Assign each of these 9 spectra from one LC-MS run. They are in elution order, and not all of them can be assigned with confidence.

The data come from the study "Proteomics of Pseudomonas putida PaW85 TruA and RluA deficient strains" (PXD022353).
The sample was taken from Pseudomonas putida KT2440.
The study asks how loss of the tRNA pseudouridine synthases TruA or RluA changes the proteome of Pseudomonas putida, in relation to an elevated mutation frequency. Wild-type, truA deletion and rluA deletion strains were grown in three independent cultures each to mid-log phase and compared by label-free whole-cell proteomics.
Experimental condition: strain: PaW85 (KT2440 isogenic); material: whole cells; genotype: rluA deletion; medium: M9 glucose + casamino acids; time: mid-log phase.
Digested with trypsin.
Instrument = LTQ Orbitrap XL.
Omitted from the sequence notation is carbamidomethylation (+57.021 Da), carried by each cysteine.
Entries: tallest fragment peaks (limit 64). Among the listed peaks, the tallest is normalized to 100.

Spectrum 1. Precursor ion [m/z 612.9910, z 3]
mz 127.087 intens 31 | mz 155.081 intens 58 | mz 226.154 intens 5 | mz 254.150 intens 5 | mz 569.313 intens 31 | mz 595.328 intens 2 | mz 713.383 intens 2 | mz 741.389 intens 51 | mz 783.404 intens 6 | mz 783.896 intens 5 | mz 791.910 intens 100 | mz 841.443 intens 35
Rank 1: GPVTGNNISHANNKTRR via the M+1 peak - 60%
Peaks accounted for: y13++ 741.389; y14++ 791.910; y15++ 841.443; b2+ 155.081; b3+ 254.150; y14-NH3++ 783.404; a2+ 127.087; a3+ 226.154

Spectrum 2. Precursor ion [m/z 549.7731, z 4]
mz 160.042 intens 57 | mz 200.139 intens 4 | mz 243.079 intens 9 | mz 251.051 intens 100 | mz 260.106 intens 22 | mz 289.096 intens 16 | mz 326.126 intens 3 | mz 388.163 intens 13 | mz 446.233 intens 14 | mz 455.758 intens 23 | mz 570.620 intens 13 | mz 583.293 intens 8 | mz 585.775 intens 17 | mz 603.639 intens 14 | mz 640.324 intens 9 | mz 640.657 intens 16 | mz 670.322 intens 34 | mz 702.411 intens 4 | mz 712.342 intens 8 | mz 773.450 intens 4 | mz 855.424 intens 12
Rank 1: VCQVTGKGPVTGN[Deamidated]NISHANNK - 45%; VCQVTGKGPVTGNN[Deamidated]ISHANNK - 40%
The fragments leave the site open.
Peaks accounted for (first sequence): y4+ 446.233; y5+ 583.293; y6+ 670.322; y11++ 585.775; y14++ 712.342; y17++ 855.424; y17+++ 570.620; y18+++ 603.639; b2+ 260.106; b3+ 388.163

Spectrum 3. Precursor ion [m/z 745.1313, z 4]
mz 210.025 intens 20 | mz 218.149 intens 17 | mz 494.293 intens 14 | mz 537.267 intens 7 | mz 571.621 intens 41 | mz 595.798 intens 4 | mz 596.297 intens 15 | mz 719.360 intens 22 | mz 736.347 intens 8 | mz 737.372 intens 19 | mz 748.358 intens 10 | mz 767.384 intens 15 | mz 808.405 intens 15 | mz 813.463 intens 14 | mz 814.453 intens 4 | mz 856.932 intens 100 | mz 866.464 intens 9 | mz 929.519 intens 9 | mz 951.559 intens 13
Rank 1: AWHAASLPLSLDPPPKREGTFSGEPDAK via the M+3 peak - 60%
Peaks accounted for: y2+ 218.149; y15++ 808.405; y16++ 856.932; y16+++ 571.621; b7+ 737.372; b7-H2O+ 719.360

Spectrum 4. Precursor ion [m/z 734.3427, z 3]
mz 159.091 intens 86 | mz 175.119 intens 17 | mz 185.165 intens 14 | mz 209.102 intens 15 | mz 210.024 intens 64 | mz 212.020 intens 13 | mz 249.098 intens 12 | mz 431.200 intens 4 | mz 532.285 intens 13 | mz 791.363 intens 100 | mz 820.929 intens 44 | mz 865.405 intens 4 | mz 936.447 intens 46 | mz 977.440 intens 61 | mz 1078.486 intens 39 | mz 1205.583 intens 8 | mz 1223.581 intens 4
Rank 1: AHLGNSLDGAWTWGSDQTQR via the M+1 peak - 90%
Peaks accounted for: y1+ 175.119; y4+ 532.285; y7+ 791.363; y8+ 977.440; y9+ 1078.486; b2+ 209.102; b9+ 865.405; b10+ 936.447; b12+ 1223.581; b12-H2O+ 1205.583; immonium W 159.091

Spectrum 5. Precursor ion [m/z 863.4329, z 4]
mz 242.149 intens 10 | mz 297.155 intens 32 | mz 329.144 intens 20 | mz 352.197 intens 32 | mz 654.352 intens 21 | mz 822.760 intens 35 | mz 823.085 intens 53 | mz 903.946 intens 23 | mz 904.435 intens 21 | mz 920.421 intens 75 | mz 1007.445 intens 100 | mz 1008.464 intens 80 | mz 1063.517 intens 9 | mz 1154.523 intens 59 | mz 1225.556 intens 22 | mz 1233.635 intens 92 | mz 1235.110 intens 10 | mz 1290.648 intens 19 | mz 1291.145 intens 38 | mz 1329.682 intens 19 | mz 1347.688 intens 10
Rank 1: AGPAMDNVLNPLIQAHPATIQAAFSGSAEHYTR via the M+2 peak - 85%
Peaks accounted for: y8+ 920.421; y9+ 1007.445; y10+ 1154.523; y11+ 1225.556; y17++ 903.946; y23++ 1233.635; y23+++ 822.760; y24++ 1290.648; b4+ 297.155; y20-NH3++ 1063.517; internal-IQ 242.149; internal-DNV 329.144; y24++ isotope 1291.145

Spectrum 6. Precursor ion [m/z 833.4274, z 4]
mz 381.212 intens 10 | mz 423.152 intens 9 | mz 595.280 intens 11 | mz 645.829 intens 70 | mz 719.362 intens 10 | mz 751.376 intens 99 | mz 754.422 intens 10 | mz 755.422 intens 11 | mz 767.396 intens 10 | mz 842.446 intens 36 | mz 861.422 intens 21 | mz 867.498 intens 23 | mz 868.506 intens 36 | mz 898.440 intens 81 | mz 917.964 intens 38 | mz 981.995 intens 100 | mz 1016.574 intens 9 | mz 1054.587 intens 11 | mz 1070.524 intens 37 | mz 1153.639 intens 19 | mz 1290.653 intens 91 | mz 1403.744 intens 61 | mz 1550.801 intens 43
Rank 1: NSEEQLASLHRDDILIQPSLTAFGVTDFGR via the M+1 peak - 60%
Peaks accounted for: y5+ 595.280; y7+ 751.376; y8+ 898.440; y10+ 1070.524; b15++ 861.422; b16++ 917.964; b17++ 981.995

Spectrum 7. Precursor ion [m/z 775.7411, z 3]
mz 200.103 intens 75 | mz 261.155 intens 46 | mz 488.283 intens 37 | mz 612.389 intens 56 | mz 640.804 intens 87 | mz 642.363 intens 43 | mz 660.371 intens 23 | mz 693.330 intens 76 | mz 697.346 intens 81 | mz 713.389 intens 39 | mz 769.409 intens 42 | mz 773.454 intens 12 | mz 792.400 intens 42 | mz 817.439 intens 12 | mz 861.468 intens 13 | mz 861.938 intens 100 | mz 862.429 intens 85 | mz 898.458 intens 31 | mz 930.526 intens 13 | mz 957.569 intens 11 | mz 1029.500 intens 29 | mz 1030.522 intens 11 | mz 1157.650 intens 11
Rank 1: ERGVDVLEMHNLLTDIVQNK via the M+2 peak - 99%
Peaks accounted for: y2+ 261.155; y4+ 488.283; y7+ 817.439; y8+ 930.526; y10+ 1157.650; b8+ 898.458; b9+ 1029.500; b11++ 640.804; b12++ 697.346

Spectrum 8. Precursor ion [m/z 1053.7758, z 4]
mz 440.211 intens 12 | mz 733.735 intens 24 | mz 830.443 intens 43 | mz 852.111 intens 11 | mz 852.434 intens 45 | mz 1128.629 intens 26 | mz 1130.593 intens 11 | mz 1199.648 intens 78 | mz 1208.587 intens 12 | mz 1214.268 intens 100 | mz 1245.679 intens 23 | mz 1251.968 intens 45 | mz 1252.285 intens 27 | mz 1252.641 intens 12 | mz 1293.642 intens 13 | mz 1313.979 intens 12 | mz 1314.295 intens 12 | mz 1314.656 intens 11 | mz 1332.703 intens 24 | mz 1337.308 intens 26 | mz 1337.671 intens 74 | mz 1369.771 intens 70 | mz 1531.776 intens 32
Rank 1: TVAGEIGSSTM[Oxidation]PHKVNPIDFENSEGNLGIANALFQHLASK via the M+2 peak - 30%; TVAGEIGSSTM[Oxidation]PHKVNPIDFEN[Deamidated]SEGNLGIANALFQHLASK via the M+1 peak - 15%; TVAGEIGSSTM[Oxidation]PHKVNPIDFENSEGN[Deamidated]LGIANALFQHLASK via the M+1 peak - 10%
The extra dalton could be deamidation or an isotope peak.
Peaks accounted for (first sequence): y7+ 830.443; y10+ 1128.629; y11+ 1199.648; y13+ 1369.771; y21++ 1130.593; y38+++ 1337.308; b5-H2O+ 440.211

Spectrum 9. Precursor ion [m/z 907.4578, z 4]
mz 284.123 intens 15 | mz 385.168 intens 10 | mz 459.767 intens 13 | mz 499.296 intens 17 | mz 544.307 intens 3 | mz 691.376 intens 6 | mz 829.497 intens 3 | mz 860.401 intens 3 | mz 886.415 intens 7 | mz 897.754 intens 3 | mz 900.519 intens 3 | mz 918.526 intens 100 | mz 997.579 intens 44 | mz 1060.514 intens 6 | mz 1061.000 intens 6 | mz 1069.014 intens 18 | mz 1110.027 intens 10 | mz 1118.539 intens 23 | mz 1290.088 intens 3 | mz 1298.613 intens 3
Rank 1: QSWHSFIPYTDRIDYLGGVMNNLPYVLAVEK via the M+1 peak - 50%
Peaks accounted for: y8+ 918.526; y8++ 459.767; b7+ 886.415; b18++ 1069.014; b19++ 1118.539; y8-H2O+ 900.519; b19-NH3++ 1110.027; internal-PYVLA 544.307